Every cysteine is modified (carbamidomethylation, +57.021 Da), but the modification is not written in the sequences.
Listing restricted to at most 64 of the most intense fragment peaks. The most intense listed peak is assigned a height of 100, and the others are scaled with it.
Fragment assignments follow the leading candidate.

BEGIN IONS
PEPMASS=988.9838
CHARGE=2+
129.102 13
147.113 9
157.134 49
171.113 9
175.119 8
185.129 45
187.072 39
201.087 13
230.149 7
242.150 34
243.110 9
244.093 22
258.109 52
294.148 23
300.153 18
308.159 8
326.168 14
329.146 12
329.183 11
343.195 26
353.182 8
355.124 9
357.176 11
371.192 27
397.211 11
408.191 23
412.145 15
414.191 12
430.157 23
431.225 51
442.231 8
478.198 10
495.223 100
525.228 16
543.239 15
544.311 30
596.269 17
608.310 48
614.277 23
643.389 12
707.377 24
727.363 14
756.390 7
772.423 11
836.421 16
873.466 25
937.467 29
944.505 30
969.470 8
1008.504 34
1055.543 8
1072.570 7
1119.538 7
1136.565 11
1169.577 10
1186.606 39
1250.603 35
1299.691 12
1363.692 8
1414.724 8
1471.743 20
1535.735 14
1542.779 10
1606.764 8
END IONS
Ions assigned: y1 +K 147.113; y2 +M[+15.9949] 294.148; y3 +N 408.191; y4 +S 495.223; y5 +I 608.310; y6 +V 707.377; y7 +E 836.421; y8 +T 937.467; y9 +A 1008.504; y10 +Q 1136.565; y11 +N 1250.603; y12 +I 1363.692; y14 +GD 1535.735; y15 +A 1606.764; b2 +AL 185.129; b3 +G 242.150; b4 +E 371.192; b5 +A 442.231; b7 +GD 614.277; b8 +I 727.363; b10 +NQ 969.470; y1-H2O 129.102; y2-CH4SO 230.149; y4-CH4SO 431.225; y4-NH3 478.198; y5-CH4SO 544.311; y7-CH4SO 772.423; y8-CH4SO 873.466; y9-CH4SO 944.505; y10-CH4SO 1072.570; y10-NH3 1119.538; y11-CH4SO 1186.606; y12-CH4SO 1299.691; y13-CH4SO 1414.724; y14-CH4SO 1471.743; y15-CH4SO 1542.779; b4-H2O 353.182; b7-H2O 596.269; a2 157.134; int(LG) 171.113; int(GE) 187.072; int(EA) 201.087; int(NQ) 243.110; int(AGD) 244.093; int(GEA) 258.109; int(LGE) 300.153; int(AGDI) 357.176
Leading candidate: ALGEAGDINQATEVISNM[+15.9949]K, probable; or ALGEAGDLNQATEVISNM[+15.9949]K, outside chance
The I/L forms fit the peaks equally well.
Precursor error: +0.5 ppm | Bond coverage: 16 of 18 | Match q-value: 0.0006 | Neutral mass: 1975.953 Da

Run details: Species listed for the study: Spodoptera frugiperda and Trichoplusia ni. Recorded for this sample: strain: Sf21; material: cells; extract: tryptic peptides, high pH reversed-phase prefractionated; method: MaxQuant Andromeda peak list, HCD FTMS. Cleaved with trypsin. Charge deconvolution was applied to those fragments whose charge was readable.